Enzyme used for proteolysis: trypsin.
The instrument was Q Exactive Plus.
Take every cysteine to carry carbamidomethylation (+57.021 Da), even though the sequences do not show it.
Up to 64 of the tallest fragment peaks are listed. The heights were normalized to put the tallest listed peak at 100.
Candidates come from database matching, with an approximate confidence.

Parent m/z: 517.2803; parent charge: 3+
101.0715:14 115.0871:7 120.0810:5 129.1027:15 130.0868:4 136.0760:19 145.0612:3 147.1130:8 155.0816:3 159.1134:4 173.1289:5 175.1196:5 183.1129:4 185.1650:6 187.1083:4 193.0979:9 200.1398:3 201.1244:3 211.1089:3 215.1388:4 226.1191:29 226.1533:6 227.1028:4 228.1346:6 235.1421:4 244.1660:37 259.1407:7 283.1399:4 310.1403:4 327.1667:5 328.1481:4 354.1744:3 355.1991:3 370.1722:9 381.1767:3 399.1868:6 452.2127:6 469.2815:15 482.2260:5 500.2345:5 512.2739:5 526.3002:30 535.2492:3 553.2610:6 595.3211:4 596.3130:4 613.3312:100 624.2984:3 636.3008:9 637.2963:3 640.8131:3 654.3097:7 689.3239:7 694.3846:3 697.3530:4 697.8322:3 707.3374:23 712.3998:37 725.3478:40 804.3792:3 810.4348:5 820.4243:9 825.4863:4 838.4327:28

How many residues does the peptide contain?
Peptide length = 15 residues.

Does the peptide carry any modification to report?
Nope.

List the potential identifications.
TPQPETAIVSGPQPK
Probability correct: 99%

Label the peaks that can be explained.
101.07: Imm-Q
129.10: y1-H2O
130.09: y1-NH3
145.06: SG internal
147.11: y1
155.08: GP internal
159.11: VS-CO internal
187.11: VS internal
226.12: PQ internal
226.15: y2-H2O
227.10: PE internal
235.14: y4++
244.17: y2
283.14: GPQ internal
310.14: b3-NH3
327.17: b3
328.15: PET internal
355.20: y3-NH3
370.17: SGPQ internal
399.19: PETA internal
452.21: PQPE internal
469.28: y4
512.27: PETAI internal
526.30: y5
535.25: b5-H2O
553.26: b5
595.32: y6-H2O
613.33: y6
624.30: PQPETA internal
636.30: b6-H2O
654.31: b6
694.38: y7-H2O
697.35: a7
707.34: b7-H2O
712.40: y7
725.35: b7
810.43: a8
820.42: b8-H2O
825.49: y8
838.43: b8

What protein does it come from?
40S ribosomal protein S11 (PF3D7_0516200, A0A5K1K925), residues 8 to 22.